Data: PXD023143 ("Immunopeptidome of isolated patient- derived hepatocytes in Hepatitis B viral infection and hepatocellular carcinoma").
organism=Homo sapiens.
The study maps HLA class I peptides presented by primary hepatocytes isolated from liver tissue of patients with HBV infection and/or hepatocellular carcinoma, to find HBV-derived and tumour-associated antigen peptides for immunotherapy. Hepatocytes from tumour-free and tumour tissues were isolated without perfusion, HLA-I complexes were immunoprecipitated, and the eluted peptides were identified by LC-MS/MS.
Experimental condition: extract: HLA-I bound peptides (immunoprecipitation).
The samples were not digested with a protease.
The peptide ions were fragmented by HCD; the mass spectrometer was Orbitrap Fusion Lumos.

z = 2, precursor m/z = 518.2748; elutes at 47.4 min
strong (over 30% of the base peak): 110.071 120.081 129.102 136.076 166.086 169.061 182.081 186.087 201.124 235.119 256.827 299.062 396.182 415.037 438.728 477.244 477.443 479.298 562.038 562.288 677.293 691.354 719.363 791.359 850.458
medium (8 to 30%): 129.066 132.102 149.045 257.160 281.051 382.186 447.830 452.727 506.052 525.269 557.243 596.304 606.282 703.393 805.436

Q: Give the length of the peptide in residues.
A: Residues: 9.

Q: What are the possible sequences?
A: GQFSHPHIL, 0.99

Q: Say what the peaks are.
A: Imm-H = 110.071, Imm-F = 120.081, y1 = 132.102, b2-NH3 = 169.061, b2 = 186.087, b7++ = 396.182, b8++ = 452.727, y4 = 479.298, b5 = 557.243, y6 = 703.393, b7 = 791.359, y7 = 850.458

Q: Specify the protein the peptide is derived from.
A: Ephrin type-A receptor 1 (EPHA1, P21709), residues 678 to 686.